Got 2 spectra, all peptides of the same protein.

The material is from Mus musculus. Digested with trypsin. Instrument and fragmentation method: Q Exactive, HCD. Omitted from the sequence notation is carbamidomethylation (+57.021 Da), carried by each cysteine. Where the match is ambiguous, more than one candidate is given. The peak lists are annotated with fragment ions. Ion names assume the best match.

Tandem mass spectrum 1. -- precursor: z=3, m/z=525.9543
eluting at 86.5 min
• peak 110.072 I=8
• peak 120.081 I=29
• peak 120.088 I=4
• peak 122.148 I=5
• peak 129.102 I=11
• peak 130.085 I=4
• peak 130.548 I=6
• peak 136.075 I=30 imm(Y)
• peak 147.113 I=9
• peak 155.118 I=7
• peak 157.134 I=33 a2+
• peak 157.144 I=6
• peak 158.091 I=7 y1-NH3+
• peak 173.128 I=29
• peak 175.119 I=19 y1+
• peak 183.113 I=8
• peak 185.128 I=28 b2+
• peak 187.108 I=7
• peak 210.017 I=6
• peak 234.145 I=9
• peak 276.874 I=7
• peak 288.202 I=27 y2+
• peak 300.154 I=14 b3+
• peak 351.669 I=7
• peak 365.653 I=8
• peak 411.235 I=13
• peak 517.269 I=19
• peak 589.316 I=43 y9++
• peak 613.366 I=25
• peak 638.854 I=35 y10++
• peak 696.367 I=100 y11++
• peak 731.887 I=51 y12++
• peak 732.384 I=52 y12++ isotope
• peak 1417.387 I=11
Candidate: LADVYQAELRELR
Estimated confidence: very high

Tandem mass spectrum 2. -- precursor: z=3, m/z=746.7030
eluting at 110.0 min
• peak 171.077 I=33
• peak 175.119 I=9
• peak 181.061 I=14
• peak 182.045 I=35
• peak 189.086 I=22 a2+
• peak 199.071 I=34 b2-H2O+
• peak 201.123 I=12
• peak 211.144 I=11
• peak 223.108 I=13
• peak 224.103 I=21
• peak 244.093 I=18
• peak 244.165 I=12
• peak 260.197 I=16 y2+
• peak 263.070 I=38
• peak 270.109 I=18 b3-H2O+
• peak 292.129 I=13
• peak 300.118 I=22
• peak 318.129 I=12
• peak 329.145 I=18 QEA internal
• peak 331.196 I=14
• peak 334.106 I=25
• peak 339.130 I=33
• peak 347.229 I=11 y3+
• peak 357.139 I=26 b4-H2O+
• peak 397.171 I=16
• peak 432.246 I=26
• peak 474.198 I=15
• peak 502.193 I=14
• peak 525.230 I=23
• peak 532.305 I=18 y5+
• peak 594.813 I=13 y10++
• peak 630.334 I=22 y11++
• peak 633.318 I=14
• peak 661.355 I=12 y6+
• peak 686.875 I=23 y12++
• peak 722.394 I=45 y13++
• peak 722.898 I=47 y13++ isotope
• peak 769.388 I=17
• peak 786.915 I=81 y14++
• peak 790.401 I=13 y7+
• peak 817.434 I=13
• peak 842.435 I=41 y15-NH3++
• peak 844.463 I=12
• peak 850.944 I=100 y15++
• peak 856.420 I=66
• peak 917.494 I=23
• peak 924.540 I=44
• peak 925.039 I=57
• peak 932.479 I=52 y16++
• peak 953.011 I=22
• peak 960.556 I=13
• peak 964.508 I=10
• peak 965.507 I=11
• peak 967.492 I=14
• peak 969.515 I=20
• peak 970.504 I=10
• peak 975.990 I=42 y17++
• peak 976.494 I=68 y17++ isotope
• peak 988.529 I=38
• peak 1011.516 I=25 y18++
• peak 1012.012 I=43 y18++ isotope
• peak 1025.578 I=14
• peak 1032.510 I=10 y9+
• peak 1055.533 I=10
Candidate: ESASYQEALARLEEEGQSLK
Estimated confidence: very high

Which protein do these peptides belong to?
Glial fibrillary acidic protein (Gfap, P03995).

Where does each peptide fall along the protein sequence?
LADVYQAELRELR (109-121), ESASYQEALARLEEEGQSLK (317-336).

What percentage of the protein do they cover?
Out of 430 residues, 33; that is 8%.